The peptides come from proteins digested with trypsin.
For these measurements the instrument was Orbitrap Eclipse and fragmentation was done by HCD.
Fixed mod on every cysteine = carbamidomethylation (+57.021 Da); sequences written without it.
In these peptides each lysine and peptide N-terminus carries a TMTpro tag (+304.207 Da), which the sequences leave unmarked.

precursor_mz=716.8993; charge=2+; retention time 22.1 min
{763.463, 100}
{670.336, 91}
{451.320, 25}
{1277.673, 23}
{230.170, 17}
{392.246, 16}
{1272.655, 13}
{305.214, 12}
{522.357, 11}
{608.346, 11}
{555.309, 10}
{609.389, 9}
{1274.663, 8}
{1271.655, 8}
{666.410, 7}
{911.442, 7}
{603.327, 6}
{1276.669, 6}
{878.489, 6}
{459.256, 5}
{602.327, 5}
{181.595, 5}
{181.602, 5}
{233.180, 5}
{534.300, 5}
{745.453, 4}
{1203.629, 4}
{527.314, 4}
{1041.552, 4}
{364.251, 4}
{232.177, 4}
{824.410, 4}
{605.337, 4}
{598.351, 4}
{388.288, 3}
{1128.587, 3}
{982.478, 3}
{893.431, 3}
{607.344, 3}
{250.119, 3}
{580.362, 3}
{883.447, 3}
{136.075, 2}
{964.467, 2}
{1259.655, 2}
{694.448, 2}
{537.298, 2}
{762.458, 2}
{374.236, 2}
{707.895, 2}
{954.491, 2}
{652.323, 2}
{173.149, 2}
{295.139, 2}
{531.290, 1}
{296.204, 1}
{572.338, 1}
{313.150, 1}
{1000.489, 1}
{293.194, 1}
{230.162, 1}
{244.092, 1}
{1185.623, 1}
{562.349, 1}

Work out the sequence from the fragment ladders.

The precursor is at m/z 716.8993, its charge is 2+, and its neutral mass is 1431.784 Da.

y series, C-terminal residue first, counted from water plus a proton (19.018):
y1 451.320: +432.302 = K(+304.21)
y2 522.357: +71.037 = A
y3 609.389: +87.032 = S
y4 666.410: +57.021 = G
y5 763.463: +97.053 = P
y6 878.489: +115.026 = D
y7 1041.552: +163.063 = Y
From the final y ion to the whole peptide (MH+): 391.24 = S with the terminal +304.21

In the b series, reading runs from the N-terminus and begins at a proton (1.007):
b1 392.246: +391.239 = S with the terminal +304.21
b2 555.309: +163.063 = Y
b3 670.336: +115.027 = D
b5 824.410: +154.074 = a gap consistent with G + P
b6 911.442: +87.032 = S
b7 982.478: +71.036 = A
The gap from the last b ion to the whole peptide (MH+, less water) is 432.30, which corresponds to K(+304.21)

The spectrum matches SYDPGSAK, whose calculated mass is 1431.785 Da.

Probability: 0.99
Marked peaks: 136.075 (immonium Y), 305.214 (tag ion), 313.150 (internal PGSA), 364.251 (a1), 392.246 (b1), 451.320 (y1), 522.357 (y2), 527.314 (a2), 537.298 (b2-H2O), 555.309 (b2), 609.389 (y3), 652.323 (b3-H2O), 666.410 (y4), 670.336 (b3), 707.895 (prec-H2O^2), 745.453 (y5-H2O), 763.463 (y5), 824.410 (b5), 878.489 (y6), 883.447 (a6), 893.431 (b6-H2O), 911.442 (b6), 954.491 (a7), 964.467 (b7-H2O), 982.478 (b7), 1041.552 (y7)